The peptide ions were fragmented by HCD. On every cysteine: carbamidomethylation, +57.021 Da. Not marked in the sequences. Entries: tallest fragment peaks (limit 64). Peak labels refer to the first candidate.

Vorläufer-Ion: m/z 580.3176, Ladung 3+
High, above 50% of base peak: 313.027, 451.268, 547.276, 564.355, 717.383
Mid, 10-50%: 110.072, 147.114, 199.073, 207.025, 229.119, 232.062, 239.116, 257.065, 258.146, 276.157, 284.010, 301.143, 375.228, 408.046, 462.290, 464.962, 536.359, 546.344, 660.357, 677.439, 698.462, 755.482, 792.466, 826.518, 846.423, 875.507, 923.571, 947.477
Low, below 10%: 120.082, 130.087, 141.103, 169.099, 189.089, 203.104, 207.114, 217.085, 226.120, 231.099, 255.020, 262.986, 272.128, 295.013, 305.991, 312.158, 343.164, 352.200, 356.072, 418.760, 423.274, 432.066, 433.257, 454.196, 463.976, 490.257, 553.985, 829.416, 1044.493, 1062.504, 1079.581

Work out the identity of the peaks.
147.114 = y1 +K; 276.157 = y2 +E; 375.228 = y3 +V; 490.257 = y4 +D; 547.276 = y5 +G; 660.357 = y6 +L; 717.383 = y7 +G; 846.423 = y8 +E; 947.477 = y9 +T; 1062.504 = y10 +D; 239.116 = b2 +HT; 352.200 = b3 +L; 451.268 = b4 +V; 564.355 = b5 +L; 677.439 = b6 +L; 792.466 = b7 +D; 1079.581 = b10 +TEG; 130.087 = y1-NH3; 258.146 = y2-H2O; 1044.493 = y10-H2O; 433.257 = b4-H2O; 546.344 = b5-H2O; 875.507 = b8-H2O; 423.274 = a4; 536.359 = a5; 189.089 = internal DT-CO; 199.073 = internal DT-H2O; 203.104 = internal TE-CO; 217.085 = internal DT; 229.119 = internal LD; 231.099 = internal TE; 272.128 = internal GDV; 343.164 = internal GLGD; 110.072 = imm H

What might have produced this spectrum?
{"HTLVLLDTEGLGDVEK": "99%"}

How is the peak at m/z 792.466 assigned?
m/z 792.466 is labelled b7, which refers to the first 7 residues (HTLVLLD), charge 1+.

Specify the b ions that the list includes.
b2, b3, b4, b5, b6, b7 and b10.

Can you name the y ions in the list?
y1, y2, y3, y4, y5, y6, y7, y8, y9 and y10.